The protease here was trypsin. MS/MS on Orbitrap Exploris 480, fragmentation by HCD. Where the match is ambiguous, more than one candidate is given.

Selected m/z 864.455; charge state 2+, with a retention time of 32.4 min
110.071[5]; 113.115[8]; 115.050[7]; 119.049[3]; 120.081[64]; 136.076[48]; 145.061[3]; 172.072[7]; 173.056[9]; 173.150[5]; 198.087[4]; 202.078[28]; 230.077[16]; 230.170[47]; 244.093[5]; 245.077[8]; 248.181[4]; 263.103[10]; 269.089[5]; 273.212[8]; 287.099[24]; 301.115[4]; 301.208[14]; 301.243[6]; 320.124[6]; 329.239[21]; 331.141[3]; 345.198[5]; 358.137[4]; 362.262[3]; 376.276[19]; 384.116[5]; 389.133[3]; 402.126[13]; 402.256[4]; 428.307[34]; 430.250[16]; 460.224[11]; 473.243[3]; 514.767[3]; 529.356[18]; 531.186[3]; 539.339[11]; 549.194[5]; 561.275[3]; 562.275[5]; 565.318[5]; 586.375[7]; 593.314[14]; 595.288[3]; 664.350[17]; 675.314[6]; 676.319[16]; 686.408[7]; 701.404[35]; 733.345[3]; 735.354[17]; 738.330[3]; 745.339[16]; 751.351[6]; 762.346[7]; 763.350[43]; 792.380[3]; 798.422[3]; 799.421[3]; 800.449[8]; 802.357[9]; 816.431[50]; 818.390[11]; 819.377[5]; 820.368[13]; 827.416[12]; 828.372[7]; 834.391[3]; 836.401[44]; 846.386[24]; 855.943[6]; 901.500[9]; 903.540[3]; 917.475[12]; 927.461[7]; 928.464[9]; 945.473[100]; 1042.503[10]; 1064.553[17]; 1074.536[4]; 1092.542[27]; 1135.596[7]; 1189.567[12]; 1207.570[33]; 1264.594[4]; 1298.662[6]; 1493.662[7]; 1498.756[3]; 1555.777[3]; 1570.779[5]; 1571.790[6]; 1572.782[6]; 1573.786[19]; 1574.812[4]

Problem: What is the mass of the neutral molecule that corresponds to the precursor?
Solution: 1726.895 Da, the result of (m/z minus 1.00728) times 2.

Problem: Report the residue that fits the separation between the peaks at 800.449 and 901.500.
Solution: The residue matching the gap of 101.051 is threonine (T), residue mass 101.048.

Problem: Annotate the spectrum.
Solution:
| m/z | ion |
|---|---|
| 376.28 | y1 |
| 539.34 | y2 |
| 686.41 | y3 |
| 800.45 | y4 |
| 901.50 | y5 |
| 1064.55 | y6 |
| 1135.60 | y7 |
| 1298.66 | y8 |
| 301.21 | b1 |
| 430.25 | b2 |
| 593.31 | b3 |
| 664.35 | b4 |
| 827.42 | b5 |
| 928.46 | b6 |
| 1042.50 | b7 |
| 1189.57 | b8 |
| 273.21 | a1 |
| 402.26 | a2 |
| 565.32 | a3 |
| 799.42 | a5 |
| 855.94 | p-NH3++ |
| 120.08 | imm. F |
| 136.08 | imm. Y |
| 230.17 | whole tag |

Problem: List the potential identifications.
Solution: [TMT6plex]-AEYAYTNFYK[TMT6plex]
Certainty: almost certain

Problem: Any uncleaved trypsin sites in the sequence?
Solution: Missed cleavages: none.

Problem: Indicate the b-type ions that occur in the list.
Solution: b1, b2, b3, b4, b5, b6, b7 and b8.

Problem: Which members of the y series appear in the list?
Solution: y1, y2, y3, y4, y5, y6, y7 and y8.